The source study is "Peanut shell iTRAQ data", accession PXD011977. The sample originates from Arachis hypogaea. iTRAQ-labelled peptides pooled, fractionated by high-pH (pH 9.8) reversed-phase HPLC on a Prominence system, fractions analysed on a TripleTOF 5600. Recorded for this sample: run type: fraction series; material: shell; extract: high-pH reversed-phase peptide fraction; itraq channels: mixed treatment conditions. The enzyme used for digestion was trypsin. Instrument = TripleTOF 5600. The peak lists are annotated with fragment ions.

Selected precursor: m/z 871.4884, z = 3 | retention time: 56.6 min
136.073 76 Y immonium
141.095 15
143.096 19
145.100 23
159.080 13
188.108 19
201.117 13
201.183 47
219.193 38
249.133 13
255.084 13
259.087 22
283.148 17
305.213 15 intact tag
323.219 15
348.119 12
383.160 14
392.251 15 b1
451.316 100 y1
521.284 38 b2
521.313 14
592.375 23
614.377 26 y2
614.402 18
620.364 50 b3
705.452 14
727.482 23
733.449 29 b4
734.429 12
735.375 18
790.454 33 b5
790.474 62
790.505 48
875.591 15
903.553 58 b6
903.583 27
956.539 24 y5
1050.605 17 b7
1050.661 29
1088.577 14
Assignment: (+304.21)-SEVLGLFYSDLQNDLYK(+304.21)
Certainty: 0.99
Mods: an iTRAQ 8-plex tag on the N-terminus and an iTRAQ 8-plex tag on K17 | Chemical formula: C106[13C]14H186N26[15N]2O36 | Mass error: +16.8 ppm | Intensity explained: 44% | Backbone bonds with an ion: 10 of 16 | Neutral mass: 2611.443 Da | Residues whose order the peaks leave open: Y8-Q12, N13-L15